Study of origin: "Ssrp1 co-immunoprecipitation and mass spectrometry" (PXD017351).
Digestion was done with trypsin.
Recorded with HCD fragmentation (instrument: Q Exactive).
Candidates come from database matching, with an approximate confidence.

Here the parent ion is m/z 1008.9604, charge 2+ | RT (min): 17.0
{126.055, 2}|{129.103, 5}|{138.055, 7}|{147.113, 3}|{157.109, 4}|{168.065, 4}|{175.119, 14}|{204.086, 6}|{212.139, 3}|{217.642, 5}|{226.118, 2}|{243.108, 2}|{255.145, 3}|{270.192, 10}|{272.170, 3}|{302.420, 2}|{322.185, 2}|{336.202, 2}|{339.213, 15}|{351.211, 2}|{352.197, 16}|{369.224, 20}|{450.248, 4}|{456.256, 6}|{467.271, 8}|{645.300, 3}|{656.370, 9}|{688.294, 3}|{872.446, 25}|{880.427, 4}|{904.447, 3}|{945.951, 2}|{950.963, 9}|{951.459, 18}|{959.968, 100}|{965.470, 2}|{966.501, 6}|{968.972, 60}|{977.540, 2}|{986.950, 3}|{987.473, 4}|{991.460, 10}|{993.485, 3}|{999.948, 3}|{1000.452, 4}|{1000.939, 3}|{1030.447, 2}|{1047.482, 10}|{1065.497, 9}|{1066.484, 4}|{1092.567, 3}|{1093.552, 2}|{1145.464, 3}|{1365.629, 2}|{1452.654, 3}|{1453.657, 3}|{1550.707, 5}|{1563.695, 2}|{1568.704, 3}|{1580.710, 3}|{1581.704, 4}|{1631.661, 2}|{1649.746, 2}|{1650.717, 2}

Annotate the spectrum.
{"y1": 175.12, "y2": 272.17, "y3": 369.22, "y4": 456.26, "y6": 656.37, "y8": 872.45, "y9": 987.47, "y12": 1365.63, "y13": 1452.65, "y14": 1580.71, "b2": 270.19, "b8": 1030.45, "b9": 1145.46, "y1-H2O": 157.11, "y2-NH3": 255.15, "y3-H2O": 351.21, "y3-NH3": 352.20, "y14-NH3": 1563.70, "y15-H3PO4": 1649.75, "b3-H3PO4": 339.21, "b4-H3PO4": 467.27, "b9-H3PO4": 1047.48, "b14-H3PO4": 1550.71, "b14-NH3": 1631.66, "precursor-H3PO4(2+)": 959.97, "precursor-H2O(2+)": 999.95, "precursor-NH3(2+)": 1000.45, "y13 iso1": 1453.66, "y14 iso1": 1581.70}

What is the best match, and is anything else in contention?
RLS[Phospho]QSSYQDSESLSPPR 99%

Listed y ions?
y1, y2, y3, y4, y6, y8, y9, y12, y13 and y14.

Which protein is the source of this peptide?
Lamina-associated polypeptide 2, isoforms alpha/zeta (Tmpo, Q61033), residues 409 to 425.

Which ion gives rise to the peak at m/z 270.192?
mz=270.192; ion=b2; description=the first 2 residues (RL), charge 1+

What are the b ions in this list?
b2, b8 and b9.